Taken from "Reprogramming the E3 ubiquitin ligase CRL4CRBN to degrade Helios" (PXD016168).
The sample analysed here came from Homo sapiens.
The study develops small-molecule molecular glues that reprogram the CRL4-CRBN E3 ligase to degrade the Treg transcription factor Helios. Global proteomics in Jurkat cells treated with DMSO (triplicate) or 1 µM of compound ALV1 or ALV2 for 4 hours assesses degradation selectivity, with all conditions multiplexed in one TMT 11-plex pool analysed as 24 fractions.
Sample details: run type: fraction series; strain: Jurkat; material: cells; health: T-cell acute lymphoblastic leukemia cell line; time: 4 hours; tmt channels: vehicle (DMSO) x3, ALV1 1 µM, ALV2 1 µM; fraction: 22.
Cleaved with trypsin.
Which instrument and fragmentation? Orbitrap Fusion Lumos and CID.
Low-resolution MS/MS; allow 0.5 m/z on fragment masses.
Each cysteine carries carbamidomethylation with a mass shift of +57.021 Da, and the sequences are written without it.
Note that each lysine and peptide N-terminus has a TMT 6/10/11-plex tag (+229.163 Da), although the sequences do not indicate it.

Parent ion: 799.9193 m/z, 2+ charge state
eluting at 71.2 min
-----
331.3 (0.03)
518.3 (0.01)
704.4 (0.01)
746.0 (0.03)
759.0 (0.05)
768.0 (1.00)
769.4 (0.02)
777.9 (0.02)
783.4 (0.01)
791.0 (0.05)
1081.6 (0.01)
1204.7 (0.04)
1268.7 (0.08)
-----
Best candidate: TPYLTM(ox)EEITR
Chance of being right: 90%
Other candidates: n/a
Modified residues: oxidation on M6
Molecular formula: C67[13C]4H116N15[15N]O23S
Error: +1.0 ppm
Bonds covered: 3 of 10
From protein: Protein THEMIS (THEMIS, Q8N1K5)
Protein positions: 93-103
Measured neutral mass: 1597.824 Da
Order not fixed by the main ion series: P2-L4, T5-E7, E8-R11
Ions assigned: {"y4+": 518.3, "y10+": 1268.7, "b1+": 331.3, "b4+": 704.4, "b7+": 1081.6, "p-H2O++": 791.0}